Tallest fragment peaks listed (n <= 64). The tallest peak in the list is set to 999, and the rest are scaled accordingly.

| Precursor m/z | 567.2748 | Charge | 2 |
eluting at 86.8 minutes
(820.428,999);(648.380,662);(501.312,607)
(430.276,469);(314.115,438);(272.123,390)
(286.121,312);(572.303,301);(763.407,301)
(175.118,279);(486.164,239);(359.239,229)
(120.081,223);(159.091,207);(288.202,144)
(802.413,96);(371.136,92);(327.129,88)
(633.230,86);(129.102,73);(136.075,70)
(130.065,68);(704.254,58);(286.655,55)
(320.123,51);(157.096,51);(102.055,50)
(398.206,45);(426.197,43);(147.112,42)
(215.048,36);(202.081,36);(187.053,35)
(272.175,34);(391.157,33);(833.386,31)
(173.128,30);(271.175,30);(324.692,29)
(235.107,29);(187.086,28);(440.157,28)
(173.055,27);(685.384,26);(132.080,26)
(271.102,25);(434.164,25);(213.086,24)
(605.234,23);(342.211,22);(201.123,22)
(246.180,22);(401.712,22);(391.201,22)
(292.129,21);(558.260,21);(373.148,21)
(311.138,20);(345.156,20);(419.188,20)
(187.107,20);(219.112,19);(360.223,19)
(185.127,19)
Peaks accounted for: y1+ +R 175.118 | y2+ +I 288.202 | y3+ +A 359.239 | y4+ +A 430.276 | y5+ +A 501.312 | y6+ +F 648.380 | y6++ 324.692 | y7+ +D 763.407 | y8+ +G 820.428 | b2+ +C(pyrocam)A 215.048 | b3+ +V 314.115 | b4+ +G 371.136 | b5+ +D 486.164 | b6+ +F 633.230 | y2-NH3+ 271.175 | y3-NH3+ 342.211 | y8-H2O+ 802.413 | y8-H2O++ 401.712 | a2+ 187.053 | a3+ 286.121 | a6+ 605.234 | internal-VG-CO 129.102 | internal-VG 157.096 | internal-GD 173.055 | internal-AI 185.127 | internal-FA 219.112 | internal-VGD 272.123 | internal-GDF 320.123 | internal-GDFA 391.157 | internal-VGDF 419.188 | immonium F 120.081
Peptide call: C(pyrocam)AVGDFAAAIR
Probability correct: 75%
Neutral mass: 1132.535 Da

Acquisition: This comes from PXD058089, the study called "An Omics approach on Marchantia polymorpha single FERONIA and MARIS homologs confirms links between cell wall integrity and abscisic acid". The sample was taken from Marchantia polymorpha. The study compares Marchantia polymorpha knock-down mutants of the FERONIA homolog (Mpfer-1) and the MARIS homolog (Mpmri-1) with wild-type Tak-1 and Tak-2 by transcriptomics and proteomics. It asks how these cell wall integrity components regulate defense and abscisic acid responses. The sample: run type: fraction series; material: thallus with rhizoids; pooled conditions: Tak-1, Tak-2, Mpfer-1, Mpmri-1; extract: strong cation exchange fractionation; fraction: SCX fraction 7. Digestion of the proteins employed trypsin. Tandem mass spectra were obtained on Q Exactive Plus by means of HCD fragmentation.